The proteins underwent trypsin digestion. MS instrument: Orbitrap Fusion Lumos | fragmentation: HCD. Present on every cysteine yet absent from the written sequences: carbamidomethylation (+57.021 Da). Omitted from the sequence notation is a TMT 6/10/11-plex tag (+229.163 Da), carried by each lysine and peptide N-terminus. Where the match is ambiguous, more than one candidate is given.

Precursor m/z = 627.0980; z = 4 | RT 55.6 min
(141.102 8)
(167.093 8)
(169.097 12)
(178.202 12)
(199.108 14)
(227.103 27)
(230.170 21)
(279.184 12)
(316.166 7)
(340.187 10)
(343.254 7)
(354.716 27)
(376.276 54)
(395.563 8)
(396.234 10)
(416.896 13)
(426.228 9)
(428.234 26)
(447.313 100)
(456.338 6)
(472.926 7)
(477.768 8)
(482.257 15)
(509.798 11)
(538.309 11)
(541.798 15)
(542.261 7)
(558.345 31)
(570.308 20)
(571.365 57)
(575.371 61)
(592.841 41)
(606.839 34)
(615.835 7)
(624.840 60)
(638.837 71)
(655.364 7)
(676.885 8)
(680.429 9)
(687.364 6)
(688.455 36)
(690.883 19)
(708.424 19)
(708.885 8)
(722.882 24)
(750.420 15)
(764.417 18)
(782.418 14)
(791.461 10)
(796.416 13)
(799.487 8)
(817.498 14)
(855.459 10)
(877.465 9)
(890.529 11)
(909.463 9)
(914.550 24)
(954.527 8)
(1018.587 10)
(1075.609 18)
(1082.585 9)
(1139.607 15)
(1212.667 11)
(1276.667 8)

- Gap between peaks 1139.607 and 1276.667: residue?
  A gap of 137.060 fits histidine (H), residue mass 137.059.

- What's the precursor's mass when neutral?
  2504.363 Da, obtained as 4 × (m/z − 1.00728).

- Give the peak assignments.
  376.276 = y(1) | 447.313 = y(2) | 575.371 = y(3) | 688.455 = y(4) | 817.498 = y(5) | 914.550 = y(6) | 343.254 = b(1) | 456.338 = b(2) | 571.365 = b(3) | 708.424 = b(4) | 354.716 = b(4) 2+ | 855.459 = b(5) | 428.234 = b(5) 2+ | 954.527 = b(6) | 477.768 = b(6) 2+ | 1082.585 = b(7) | 541.798 = b(7) 2+ | 1139.607 = b(8) | 570.308 = b(8) 2+ | 1276.667 = b(9) | 638.837 = b(9) 2+ | 426.228 = b(9) 3+ | 687.364 = b(10) 2+ | 722.882 = b(11) 2+ | 482.257 = b(11) 3+ | 796.416 = b(12) 2+ | 909.463 = b(14) 2+ | 558.345 = y(3)-NH3 | 799.487 = y(5)-H2O | 791.461 = b(5)-CH4SO | 890.529 = b(6)-CH4SO | 1018.587 = b(7)-CH4SO | 1075.609 = b(8)-CH4SO | 1212.667 = b(9)-CH4SO | 680.429 = a(4) | 141.102 = int(PA-CO) | 169.097 = int(PA) | 199.108 = int(PE-CO) | 227.103 = int(PE) | 316.166 = int(PAF) | 340.187 = int(PEL) | 542.261 = int(PAFPE) | 230.170 = tag ion

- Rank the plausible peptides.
  LIDHM(ox)VQGHPAFPELQAK (confidence 99%)

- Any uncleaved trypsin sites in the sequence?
  Zero missed sites.

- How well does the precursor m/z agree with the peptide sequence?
  The m/z calculates to 627.0977, so the error is +0.5 ppm.

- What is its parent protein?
  FGGY carbohydrate kinase domain-containing protein (Fggy, A2AJL3), residues 338 to 355.